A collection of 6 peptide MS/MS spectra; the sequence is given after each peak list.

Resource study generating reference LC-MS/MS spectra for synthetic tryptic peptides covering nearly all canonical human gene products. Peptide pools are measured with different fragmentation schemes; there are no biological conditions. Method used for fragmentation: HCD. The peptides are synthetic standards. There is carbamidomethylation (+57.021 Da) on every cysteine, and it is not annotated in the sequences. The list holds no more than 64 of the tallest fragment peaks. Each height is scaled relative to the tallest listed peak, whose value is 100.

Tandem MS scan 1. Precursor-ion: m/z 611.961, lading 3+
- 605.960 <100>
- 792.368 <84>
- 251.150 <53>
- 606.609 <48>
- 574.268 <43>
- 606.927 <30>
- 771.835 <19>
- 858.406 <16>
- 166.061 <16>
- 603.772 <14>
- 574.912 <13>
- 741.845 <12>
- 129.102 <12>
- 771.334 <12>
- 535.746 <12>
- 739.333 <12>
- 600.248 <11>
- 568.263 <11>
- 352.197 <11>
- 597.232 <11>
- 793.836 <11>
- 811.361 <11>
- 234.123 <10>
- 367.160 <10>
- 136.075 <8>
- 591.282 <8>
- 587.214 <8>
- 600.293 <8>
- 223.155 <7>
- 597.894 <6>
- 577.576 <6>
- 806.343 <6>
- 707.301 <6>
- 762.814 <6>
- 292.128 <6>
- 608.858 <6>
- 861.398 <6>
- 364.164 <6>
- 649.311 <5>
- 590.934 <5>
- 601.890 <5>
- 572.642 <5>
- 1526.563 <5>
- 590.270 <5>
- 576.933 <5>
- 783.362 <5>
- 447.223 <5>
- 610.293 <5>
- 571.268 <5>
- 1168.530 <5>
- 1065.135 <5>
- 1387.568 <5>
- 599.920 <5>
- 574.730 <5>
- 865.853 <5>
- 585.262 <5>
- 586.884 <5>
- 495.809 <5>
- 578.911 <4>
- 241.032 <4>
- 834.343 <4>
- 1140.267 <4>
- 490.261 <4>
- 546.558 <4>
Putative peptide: IHTGEKPYVCRECGK
Posterior probability: 90%
Interpreted peaks:
605.96: prec-H2O+++
792.37: y13++
251.15: b2
574.27: y14+++
741.85: y12++
129.10: y1-H2O
352.20: b3
136.08: Imm-Y
223.16: a2
364.16: y3
649.31: y5
783.36: y13-H2O++
1168.53: y9

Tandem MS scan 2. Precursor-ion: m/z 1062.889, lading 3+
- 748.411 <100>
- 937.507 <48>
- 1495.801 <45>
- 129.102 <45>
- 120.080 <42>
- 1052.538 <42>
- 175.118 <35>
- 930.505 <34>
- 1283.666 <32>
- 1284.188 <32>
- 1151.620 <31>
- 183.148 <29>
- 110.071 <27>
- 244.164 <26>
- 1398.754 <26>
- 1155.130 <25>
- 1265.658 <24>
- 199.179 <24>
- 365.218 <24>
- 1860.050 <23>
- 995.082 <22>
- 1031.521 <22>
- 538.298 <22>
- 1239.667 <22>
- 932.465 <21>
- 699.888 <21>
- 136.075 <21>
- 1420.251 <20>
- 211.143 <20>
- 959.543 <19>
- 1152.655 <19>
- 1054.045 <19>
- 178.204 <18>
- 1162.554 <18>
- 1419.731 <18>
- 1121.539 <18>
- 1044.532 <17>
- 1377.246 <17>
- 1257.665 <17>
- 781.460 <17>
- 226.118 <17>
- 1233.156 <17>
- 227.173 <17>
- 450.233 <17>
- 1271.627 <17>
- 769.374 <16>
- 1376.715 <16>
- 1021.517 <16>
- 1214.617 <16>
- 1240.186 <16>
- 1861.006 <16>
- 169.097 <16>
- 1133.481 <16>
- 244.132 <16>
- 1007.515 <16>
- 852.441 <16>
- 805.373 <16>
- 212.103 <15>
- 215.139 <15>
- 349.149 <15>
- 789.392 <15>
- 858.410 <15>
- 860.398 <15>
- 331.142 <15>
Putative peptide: NSFSGQTGVSSFKPGPLPPNLDDLKVSELR
Posterior probability: 90%
Interpreted peaks:
748.41: y13++
1495.80: y13
120.08: Imm-F
175.12: y1
930.51: y17++
1283.67: b25-H2O++
1398.75: y12
1155.13: y21++
365.22: int. PGPL
1860.05: y17
699.89: y12++
959.54: y8
1419.73: y27++
1233.16: y23++
450.23: int. SSFK
1376.72: b27-H2O++
244.13: y4-NH3++
349.15: b3
860.40: b9-H2O
331.14: b3-H2O

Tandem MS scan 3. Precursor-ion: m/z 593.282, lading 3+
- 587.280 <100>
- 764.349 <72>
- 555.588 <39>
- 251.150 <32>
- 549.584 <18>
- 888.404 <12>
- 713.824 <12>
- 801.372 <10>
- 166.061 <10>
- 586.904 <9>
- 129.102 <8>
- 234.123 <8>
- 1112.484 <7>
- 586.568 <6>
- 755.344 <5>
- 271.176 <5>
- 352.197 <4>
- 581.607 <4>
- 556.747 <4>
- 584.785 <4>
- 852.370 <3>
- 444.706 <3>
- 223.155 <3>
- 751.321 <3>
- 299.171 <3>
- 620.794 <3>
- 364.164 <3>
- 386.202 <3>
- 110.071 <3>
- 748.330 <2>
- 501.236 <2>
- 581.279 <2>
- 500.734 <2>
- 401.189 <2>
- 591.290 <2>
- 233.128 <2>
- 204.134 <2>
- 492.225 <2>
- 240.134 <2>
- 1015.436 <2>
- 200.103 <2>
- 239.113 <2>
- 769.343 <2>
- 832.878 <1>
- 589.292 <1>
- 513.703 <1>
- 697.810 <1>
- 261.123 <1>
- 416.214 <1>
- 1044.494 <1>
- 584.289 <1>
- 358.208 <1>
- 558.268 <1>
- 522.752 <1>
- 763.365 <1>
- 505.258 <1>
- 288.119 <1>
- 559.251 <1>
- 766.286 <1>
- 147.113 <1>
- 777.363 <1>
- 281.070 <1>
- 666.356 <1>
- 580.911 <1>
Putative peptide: IHTGEKPYTCVQCGK
Posterior probability: 99%
Interpreted peaks:
587.28: prec-H2O+++
764.35: y13++
555.59: y14+++
251.15: b2
713.82: y12++
129.10: y1-H2O
1112.48: y9
755.34: y13-H2O++
352.20: b3
556.75: y9++
852.37: y7
223.16: a2
751.32: y6
620.79: y10++
364.16: y3
110.07: Imm-H
591.29: y5
233.13: int. PY-CO
204.13: y2
492.23: y4
1015.44: y8
239.11: int. HT
832.88: y14++
261.12: int. PY
416.21: int. TGEK
505.26: b9-H2O++
288.12: int. TGE
147.11: y1
666.36: b6

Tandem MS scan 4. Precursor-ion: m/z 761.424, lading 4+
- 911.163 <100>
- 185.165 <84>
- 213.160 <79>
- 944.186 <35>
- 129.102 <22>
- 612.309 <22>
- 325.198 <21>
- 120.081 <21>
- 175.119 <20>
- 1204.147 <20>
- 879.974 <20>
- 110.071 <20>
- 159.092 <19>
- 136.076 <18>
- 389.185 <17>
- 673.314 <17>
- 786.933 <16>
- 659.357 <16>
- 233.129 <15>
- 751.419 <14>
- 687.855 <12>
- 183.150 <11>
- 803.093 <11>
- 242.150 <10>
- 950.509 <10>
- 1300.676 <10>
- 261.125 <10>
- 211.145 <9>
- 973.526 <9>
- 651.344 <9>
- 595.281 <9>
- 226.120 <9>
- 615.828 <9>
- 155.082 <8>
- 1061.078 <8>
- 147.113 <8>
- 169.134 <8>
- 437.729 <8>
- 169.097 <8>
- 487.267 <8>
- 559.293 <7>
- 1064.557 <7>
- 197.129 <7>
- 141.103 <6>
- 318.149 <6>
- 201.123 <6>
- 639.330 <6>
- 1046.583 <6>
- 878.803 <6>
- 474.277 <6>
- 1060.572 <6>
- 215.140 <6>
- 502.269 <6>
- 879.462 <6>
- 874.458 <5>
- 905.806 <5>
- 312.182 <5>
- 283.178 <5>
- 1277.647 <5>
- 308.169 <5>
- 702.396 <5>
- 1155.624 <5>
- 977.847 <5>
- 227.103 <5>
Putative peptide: LVVPARPPSGPGGVWAALPRNPLQPGPGER
Posterior probability: 90%
Interpreted peaks:
911.16: y27+++
185.17: a2
213.16: b2
944.19: y28+++
612.31: y6
325.20: int. PAR
175.12: y1
1204.15: y24++
879.97: y16++
159.09: Imm-W
786.93: y15++
659.36: y12++
751.42: y14++
183.15: int. LP-CO
803.09: y24+++
242.15: int. LQ
950.51: y9
1300.68: y12-NH3
211.15: int. LP
595.28: y6-NH3
226.12: int. QP
155.08: int. GP
169.13: int. VP-CO
169.10: int. PA
1064.56: y10
197.13: int. VP
141.10: int. PA-CO
878.80: y26+++
1155.62: y23++

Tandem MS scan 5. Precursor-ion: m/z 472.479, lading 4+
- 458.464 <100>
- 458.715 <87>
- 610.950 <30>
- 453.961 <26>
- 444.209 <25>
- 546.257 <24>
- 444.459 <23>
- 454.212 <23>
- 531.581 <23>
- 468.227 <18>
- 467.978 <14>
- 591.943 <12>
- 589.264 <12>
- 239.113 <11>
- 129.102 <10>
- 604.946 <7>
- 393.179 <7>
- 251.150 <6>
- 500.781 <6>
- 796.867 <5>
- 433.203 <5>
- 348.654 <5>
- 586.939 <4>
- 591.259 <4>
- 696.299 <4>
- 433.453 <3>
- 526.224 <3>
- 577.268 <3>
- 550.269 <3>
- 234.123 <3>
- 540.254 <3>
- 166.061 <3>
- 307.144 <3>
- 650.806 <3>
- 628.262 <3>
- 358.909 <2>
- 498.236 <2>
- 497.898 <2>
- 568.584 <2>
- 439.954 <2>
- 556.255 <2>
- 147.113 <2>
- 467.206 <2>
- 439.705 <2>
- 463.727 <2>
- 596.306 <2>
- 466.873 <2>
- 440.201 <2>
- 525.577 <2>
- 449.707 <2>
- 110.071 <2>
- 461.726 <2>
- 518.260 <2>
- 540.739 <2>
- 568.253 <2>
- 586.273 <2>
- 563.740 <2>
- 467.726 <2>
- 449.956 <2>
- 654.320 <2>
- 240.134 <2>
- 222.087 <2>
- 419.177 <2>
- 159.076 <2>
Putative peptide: IHMRTHTGEKPYECK
Posterior probability: 90%
Interpreted peaks:
444.21: y14++++
546.26: y13+++
444.46: y14++++ M+1
468.23: prec-NH3++++
467.98: prec-H2O++++
591.94: y14+++
129.10: y1-H2O
251.15: b2
348.65: y5++
696.30: y5
307.14: y2
556.26: y9++
147.11: y1
596.31: b10++
110.07: Imm-H

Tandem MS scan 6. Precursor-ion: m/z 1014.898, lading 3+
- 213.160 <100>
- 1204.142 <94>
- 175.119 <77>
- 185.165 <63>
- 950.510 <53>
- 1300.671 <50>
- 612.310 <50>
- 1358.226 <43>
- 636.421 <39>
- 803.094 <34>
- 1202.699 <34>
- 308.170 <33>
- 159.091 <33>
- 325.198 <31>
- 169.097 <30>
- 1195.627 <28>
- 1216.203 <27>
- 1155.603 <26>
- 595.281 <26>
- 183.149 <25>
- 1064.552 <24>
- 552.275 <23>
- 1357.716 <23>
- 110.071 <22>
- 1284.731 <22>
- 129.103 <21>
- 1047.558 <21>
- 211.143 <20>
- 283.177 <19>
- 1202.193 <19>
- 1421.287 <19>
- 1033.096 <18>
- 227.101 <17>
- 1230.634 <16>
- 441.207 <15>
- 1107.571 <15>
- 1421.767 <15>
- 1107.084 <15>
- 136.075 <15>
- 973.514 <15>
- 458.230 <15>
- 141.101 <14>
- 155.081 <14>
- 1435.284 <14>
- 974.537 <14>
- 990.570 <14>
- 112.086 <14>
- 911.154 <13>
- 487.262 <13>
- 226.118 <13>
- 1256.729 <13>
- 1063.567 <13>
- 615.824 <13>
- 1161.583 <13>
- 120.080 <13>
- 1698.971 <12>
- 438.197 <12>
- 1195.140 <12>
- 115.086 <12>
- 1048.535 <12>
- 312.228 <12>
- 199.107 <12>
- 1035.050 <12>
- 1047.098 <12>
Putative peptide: LVVPARPPSGPGGVWAALPRNPLQPGPGER
Posterior probability: 90%
Interpreted peaks:
213.16: b2
1204.14: y24++
175.12: y1
185.17: a2
950.51: y9
1300.67: y12-NH3
612.31: y6
1358.23: y27-NH3++ M+1
636.42: b6
159.09: Imm-W
325.20: int. PAR
169.10: int. PA
1195.63: y24-NH3++
1216.20: b24++
1155.60: y23++
595.28: y6-NH3
183.15: int. LP-CO
1064.55: y10
1357.72: y27-NH3++
1284.73: b14
211.14: int. LP
441.21: y4-NH3
1107.08: y22++
458.23: y4
141.10: int. PA-CO
155.08: int. GP
112.09: Imm-R-NH3
911.15: y27+++
226.12: int. QP
1063.57: y21++
438.20: int. PGPGE
1195.14: y24-H2O++
312.23: b3
1035.05: y20++
1047.10: b21++